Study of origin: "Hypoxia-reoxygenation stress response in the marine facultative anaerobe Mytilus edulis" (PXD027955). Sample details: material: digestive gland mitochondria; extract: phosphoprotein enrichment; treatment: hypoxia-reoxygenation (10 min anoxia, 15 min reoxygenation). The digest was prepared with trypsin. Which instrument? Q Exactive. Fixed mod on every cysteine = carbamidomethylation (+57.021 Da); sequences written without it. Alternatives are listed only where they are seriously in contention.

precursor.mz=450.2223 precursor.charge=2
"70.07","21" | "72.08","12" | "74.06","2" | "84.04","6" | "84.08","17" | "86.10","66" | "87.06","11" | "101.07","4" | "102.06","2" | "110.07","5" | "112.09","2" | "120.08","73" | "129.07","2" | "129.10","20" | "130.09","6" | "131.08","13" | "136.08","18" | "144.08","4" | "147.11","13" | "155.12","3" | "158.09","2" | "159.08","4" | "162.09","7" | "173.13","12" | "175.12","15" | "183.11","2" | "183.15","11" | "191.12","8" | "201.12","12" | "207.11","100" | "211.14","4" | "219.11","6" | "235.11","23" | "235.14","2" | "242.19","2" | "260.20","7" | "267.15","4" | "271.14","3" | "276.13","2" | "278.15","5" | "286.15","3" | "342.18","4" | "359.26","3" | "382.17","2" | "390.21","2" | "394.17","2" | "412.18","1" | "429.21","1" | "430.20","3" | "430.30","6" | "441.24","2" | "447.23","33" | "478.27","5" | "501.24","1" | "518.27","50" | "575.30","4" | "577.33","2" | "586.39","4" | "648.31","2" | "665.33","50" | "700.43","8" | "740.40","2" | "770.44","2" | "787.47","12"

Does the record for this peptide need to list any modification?
No reportable modification.

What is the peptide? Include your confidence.
SFFAGSQR [99%]

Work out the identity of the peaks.
y1 = 175.12 | y3 = 390.21 | y4 = 447.23 | y5 = 518.27 | y6 = 665.33 | b2 = 235.11 | b3 = 382.17 | y1-NH3 = 158.09 | y2-NH3 = 286.15 | y4-NH3 = 430.20 | y5-NH3 = 501.24 | y6-NH3 = 648.31 | a2 = 207.11 | int(AG) = 129.07 | int(FA-CO) = 191.12 | int(FA) = 219.11 | int(FAG) = 276.13 | Imm-Q-NH3 = 84.04 | Imm-Q = 101.07 | Imm-R-NH3 = 112.09 | Imm-F = 120.08

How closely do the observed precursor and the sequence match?
Computed m/z 450.2221, giving +0.4 ppm error.

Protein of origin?
Glucosidase II subunit alpha (MEDL_10364, A0A8S3QER1), residues 574 to 581.

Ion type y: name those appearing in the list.
y1, y3, y4, y5 and y6.